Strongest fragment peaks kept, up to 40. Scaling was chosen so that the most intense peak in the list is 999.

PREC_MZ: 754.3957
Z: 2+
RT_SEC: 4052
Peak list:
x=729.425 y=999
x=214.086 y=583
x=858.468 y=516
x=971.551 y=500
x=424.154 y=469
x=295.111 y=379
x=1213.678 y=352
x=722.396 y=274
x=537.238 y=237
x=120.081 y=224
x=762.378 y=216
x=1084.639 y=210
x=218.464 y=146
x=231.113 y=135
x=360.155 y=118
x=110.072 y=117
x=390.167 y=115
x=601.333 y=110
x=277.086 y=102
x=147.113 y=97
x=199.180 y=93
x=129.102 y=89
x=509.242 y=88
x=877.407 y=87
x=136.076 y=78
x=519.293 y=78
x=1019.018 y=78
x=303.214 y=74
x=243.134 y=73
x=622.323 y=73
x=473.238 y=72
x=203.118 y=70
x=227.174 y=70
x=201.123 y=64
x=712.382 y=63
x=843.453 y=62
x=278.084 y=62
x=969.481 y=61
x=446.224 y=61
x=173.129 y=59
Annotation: 147.113 y1 +K, 303.214 y2 +R, 519.293 y4 +SE, 729.425 y6 +PL, 858.468 y7 +E, 971.551 y8 +L, 1084.639 y9 +L, 1213.678 y10 +E, 295.111 b2 +FM(ox), 424.154 b3 +E, 537.238 b4 +L, 129.102 y1-H2O, 231.113 b2-CH4SO, 360.155 b3-CH4SO, 473.238 b4-CH4SO, 509.242 a4, 722.396 prec-CH4SO++, 173.129 internal-LS-CO, 199.180 internal-LL-CO, 201.123 internal-LS, 227.174 internal-LL, 243.134 internal-EL, 277.086 internal-M(ox)E, 390.167 internal-M(ox)EL, 120.081 imm(F)
Best candidate: FM(ox)ELLEPLSERK (confidence 0.99)
Modifications: oxidation on M2; Elemental formula: C67H110N16O21S; Calculated mass: 1506.7752 Da; Error: +1.1 ppm; Share of listed intensity explained: 75%; Backbone bonds with an ion: 8 of 11; Source protein: Spectrin beta chain, non-erythrocytic 1 (Sptbn1, Q62261); Protein positions: 1467-1478; Organism: Mus musculus; Order taken from the database: F1-M2, P7-L8, S9-E10

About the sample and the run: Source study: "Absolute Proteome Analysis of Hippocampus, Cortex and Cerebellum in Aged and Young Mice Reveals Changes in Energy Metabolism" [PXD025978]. Material from Mus musculus was analysed. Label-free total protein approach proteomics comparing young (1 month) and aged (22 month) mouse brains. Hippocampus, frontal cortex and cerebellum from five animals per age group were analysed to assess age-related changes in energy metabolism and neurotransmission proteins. The sample was digested using trypsin. Peptides were fragmented with HCD and the spectra were recorded on Q Exactive HF.